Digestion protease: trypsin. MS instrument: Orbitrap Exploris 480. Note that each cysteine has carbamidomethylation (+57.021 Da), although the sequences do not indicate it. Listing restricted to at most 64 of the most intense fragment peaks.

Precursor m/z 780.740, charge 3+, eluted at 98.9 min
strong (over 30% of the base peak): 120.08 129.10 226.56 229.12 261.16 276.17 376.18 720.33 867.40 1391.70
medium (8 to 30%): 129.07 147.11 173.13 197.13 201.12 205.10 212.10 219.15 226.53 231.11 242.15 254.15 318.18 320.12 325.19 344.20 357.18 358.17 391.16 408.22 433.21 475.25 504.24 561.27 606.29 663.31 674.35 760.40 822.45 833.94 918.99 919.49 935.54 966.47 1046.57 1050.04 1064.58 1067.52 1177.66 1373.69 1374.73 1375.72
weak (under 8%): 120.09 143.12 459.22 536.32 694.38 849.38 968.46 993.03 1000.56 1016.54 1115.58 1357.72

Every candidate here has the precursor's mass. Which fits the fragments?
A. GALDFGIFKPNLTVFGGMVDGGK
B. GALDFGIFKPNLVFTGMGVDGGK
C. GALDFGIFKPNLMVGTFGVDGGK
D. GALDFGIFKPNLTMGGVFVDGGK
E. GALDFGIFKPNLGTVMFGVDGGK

Answer: A, GALDFGIFKPNLTVFGGMVDGGK. Matched b and y ions: 23 for A, 20 for B, 17 for C, 19 for D and 17 for E.

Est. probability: 0.99
Fragment matches: 129.10 y1-H2O+; 867.40 y9+; 720.33 y8+; 120.08 Imm-F; 1391.70 y14+; 261.16 y3+; 276.17 internal-FK; 376.18 y4+; 229.12 internal-LD; 357.18 b4+; 966.47 y10+; 320.12 internal-DFG; 1067.52 y11+; 242.15 b3+; 129.07 b2+; 663.31 y7+; 475.25 y5+; 760.40 y15++; 212.10 internal-PN; 325.19 internal-PNL; 1050.04 y20++; 173.13 internal-TV-CO; 318.18 internal-FGI; 561.27 b6+; 504.24 b5+; 919.49 y18++ iso1; 433.21 internal-LDFG; 674.35 b7+; 147.11 y1+; 205.10 internal-FG; 1374.73 b13+; 606.29 y6+; 358.17 y4-H2O+; 1373.69 y14-H2O+; 918.99 y18++; 201.12 internal-TV; 1046.57 b10+; 833.94 y16++; 1357.72 b13-NH3+
Another precursor seems to contribute: LTGIIEIQFGTTIR (2+), giving 822.45 y7+; 935.54 y8+; 1064.58 y9+; 1177.66 y10+